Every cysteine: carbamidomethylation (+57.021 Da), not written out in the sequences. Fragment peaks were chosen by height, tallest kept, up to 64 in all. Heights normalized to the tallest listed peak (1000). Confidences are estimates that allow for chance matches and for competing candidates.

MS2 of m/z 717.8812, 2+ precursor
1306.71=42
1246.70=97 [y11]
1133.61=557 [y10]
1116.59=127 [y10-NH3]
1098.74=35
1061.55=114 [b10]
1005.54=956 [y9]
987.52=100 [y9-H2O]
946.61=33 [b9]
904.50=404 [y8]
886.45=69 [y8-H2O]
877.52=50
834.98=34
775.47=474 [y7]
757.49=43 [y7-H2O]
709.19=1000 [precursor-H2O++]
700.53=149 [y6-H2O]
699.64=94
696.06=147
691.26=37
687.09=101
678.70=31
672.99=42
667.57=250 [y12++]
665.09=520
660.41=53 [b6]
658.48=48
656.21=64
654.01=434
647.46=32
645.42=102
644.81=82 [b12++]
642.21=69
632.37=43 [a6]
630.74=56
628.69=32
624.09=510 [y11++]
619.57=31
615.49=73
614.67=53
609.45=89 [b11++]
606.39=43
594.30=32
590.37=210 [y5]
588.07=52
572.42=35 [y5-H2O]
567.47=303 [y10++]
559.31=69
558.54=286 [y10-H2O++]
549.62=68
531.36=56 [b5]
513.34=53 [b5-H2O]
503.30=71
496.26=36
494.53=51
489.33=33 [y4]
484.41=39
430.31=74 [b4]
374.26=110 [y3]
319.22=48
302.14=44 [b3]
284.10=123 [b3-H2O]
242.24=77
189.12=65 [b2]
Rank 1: TSIQTEGKTDRAK (confident, 99%)
Modified residues: none
Elemental formula: C58H103N19O23
Precursor error: +0.3 ppm
Share of listed intensity explained: 71%
Cleavages seen: 11 of 12
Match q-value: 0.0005
Protein match: Catenin alpha-3 isoform X1 (CTNNA3, A0ABM5G0V6)
Protein positions: 650-662
Taxon: Pogona vitticeps

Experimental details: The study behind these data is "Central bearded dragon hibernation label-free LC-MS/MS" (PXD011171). Sample from Pogona vitticeps. The proteins had been digested by trypsin. Instrument used: Orbitrap Fusion Lumos. MS2 resolution: low (0.5 m/z tolerance).